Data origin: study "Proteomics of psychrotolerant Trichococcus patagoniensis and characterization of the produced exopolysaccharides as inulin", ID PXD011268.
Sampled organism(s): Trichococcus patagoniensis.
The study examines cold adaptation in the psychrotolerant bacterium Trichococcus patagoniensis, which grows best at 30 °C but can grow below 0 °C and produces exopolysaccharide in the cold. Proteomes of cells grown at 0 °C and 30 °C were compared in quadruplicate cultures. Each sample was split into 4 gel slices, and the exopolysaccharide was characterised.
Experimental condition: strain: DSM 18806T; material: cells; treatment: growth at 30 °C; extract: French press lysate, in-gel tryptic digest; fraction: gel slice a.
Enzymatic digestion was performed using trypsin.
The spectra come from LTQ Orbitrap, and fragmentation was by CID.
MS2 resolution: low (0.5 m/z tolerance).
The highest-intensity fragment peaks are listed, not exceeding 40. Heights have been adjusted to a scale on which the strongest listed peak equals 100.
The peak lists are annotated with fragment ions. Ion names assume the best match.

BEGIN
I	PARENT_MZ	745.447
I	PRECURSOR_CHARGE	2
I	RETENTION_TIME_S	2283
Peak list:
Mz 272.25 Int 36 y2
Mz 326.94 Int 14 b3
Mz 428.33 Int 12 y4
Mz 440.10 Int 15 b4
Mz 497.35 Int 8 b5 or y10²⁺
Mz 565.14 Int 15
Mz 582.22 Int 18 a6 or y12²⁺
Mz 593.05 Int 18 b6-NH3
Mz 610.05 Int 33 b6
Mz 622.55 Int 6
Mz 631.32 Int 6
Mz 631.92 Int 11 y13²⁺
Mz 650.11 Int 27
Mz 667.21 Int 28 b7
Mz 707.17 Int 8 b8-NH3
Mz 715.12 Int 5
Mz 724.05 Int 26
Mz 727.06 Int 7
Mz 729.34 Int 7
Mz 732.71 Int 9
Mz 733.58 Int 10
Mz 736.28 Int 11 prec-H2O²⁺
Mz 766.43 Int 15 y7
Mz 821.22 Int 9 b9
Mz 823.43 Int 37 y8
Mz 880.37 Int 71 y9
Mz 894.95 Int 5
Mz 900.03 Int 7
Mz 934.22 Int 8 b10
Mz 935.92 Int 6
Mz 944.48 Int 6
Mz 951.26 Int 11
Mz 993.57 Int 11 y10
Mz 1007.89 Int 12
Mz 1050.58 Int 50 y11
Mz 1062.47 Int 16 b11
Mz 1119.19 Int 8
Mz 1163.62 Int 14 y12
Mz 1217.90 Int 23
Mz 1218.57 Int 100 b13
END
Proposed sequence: NIVIGLGGPIQGVPR, 99%
Molecular formula: C67H116N20O18; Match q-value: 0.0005; Source protein: Formate--tetrahydrofolate ligase (fhs, A0A2T5IKT3); Location: 176-190; Taxon: Trichococcus patagoniensis; Observed mass: 1488.879 Da; Residues the ladder does not order: N1-I2, G12-V13, P14-R15